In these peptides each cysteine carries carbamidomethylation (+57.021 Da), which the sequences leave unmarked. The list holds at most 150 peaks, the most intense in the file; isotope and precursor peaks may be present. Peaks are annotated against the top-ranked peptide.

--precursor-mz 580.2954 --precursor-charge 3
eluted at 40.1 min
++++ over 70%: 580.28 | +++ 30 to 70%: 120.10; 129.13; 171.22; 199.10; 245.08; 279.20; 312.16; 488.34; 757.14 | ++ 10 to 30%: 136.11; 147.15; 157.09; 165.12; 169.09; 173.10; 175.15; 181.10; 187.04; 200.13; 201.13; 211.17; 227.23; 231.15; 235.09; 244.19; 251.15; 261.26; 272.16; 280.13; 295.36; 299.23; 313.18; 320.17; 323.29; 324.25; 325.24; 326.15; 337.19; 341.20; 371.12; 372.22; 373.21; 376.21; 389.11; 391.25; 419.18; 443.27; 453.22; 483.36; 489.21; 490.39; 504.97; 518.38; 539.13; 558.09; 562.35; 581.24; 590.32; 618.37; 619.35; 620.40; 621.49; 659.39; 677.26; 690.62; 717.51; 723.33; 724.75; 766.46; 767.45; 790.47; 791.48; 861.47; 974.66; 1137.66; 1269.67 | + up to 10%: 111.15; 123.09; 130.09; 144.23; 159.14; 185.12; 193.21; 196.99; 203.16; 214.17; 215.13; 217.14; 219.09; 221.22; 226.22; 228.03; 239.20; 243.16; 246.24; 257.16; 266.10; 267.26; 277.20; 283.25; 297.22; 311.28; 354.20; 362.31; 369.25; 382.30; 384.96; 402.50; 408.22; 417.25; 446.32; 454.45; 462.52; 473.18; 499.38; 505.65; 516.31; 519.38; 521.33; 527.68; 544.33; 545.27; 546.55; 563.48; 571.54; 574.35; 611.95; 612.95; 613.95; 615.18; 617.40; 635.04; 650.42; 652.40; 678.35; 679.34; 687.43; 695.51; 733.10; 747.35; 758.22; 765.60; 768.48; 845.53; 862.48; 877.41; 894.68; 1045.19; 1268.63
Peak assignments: 175.15 [y1] | 312.16 [y2] | 590.32 [y4] | 677.26 [y5] | 790.47 [y6] | 861.47 [y7] | 1137.66 [y9] | 1268.63 [y10] | 635.04 [y10^2] | 757.14 [y12^2] | 504.97 [y12^3] | 227.23 [b2] | 747.35 [b6-H2O] | 199.10 [a2] | 136.11 [imm Y] | 678.35 [y5 M+1] | 791.48 [y6 M+1] | 862.48 [y7 M+1]
Candidates, best first:
* ILPM(+15.99)MYLALSYDHR [toss-up, 50%]
* ILPMM(+15.99)YLALSYDHR [toss-up, 50%]
Positional isomers that this scan does not fully resolve.
From protein: Dihydrolipoyllysine-residue succinyltransferase component of 2-oxoglutarate dehydrogenase complex (sucB, P57389)
Location: 379-392
Measured neutral mass: 1737.864 Da

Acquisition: Species of origin: Buchnera aphidicola str. APS (Acyrthosiphon pisum). Conditions of this sample: strain: APS (symbiont of Acyrthosiphon pisum); material: Buchnera cells isolated from pea aphids; host: Acyrthosiphon pisum line LSR1, 4th instar. Peptides were generated by digestion with trypsin. MS instrument: Orbitrap Fusion. Fragment tolerance: 0.5 m/z.